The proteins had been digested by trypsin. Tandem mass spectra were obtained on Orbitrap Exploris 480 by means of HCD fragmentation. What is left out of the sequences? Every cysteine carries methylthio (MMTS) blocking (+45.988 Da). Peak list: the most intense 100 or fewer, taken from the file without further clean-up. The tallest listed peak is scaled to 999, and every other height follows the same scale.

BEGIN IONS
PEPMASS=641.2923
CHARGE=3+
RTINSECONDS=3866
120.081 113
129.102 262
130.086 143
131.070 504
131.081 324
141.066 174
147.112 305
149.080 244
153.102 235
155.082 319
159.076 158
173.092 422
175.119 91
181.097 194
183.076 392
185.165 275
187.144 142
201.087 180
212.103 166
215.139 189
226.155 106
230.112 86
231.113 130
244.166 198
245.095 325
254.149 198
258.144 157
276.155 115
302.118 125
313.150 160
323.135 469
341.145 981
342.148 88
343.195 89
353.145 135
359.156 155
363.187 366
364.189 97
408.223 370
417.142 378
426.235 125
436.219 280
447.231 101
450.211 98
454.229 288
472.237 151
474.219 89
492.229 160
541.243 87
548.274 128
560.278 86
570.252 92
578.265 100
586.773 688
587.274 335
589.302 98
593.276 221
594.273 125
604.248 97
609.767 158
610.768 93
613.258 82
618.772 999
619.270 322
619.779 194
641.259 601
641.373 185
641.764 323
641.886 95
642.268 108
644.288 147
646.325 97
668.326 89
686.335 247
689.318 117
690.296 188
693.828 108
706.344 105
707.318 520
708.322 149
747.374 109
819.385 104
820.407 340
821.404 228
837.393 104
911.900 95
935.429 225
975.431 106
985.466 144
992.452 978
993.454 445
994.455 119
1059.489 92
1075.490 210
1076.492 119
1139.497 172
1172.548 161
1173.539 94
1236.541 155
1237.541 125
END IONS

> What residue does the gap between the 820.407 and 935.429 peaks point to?
The spacing of 115.022 matches aspartate (D), whose residue mass is 115.027.

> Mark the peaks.
618.772 y11^2; 341.145 b4-H2O; 992.452 y9; 586.773 y11-CH4SO^2; 707.318 y6; 993.454 y9 isotope; 173.092 a2; 183.076 b2-H2O; 417.142 internal DPM(ox)G; 363.187 y3; 820.407 y7; 587.274 y11-CH4SO^2 isotope; 245.095 internal PM(ox); 131.081 internal GT-CO; 619.270 y11^2 isotope; 147.112 y1; 454.229 b5-H2O; 129.102 y1-H2O; 686.335 b7; 821.404 y7 isotope; 935.429 y8; 593.276 y5; 1075.490 y10-CH4SO; 215.139 internal TI; 690.296 y6-NH3; 201.087 b2; 141.066 internal GT-H2O; 1139.497 y10; 1172.548 y11-CH4SO; 492.229 y4; 609.767 y11-H2O^2; 159.076 internal GT; 258.144 y2-H2O; 359.156 b4; 1236.541 y11; 472.237 b5; 708.322 y6 isotope; 130.086 y1-NH3; 187.144 internal TI-CO; 1237.541 y11 isotope; 302.118 internal PM(ox)G; 1076.492 y10-CH4SO isotope; 994.455 y9 2nd isotope; 276.155 y2; 975.431 y9-NH3; 364.189 y3 isotope; 570.252 y10^2; 343.195 internal AGTI; 668.326 b7-H2O; 474.219 y4-H2O; 342.148 b4-H2O isotope; 230.112 a3

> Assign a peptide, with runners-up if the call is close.
EAGTIVDPM(ox)GDLNTESEK
Estimated confidence: 0.99